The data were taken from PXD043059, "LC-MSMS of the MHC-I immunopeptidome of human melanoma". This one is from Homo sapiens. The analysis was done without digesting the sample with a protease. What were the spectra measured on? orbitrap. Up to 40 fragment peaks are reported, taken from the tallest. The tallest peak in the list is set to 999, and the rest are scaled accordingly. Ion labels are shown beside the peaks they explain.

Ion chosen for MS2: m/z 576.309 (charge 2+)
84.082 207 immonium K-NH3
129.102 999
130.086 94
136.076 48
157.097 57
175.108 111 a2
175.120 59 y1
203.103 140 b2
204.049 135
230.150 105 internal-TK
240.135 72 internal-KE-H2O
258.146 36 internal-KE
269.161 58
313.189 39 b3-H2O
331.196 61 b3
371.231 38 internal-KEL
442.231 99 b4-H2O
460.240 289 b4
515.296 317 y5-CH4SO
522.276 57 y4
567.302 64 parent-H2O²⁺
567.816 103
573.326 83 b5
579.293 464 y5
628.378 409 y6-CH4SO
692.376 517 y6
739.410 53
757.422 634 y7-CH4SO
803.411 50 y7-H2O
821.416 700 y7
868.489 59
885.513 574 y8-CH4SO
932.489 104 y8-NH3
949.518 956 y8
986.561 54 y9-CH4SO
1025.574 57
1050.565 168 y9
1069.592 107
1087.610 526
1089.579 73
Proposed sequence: TTKELGTVM(ox)R
Match confidence: confident, 99%
Not ruled out: none
Modified residues: oxidation on M9
Theoretical neutral mass: 1150.6016 Da
Matched intensity: 73%
Bonds covered: 7 of 9
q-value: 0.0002
Protein: Calmodulin-1 (CALM1, P0DP23)
Taxon: Homo sapiens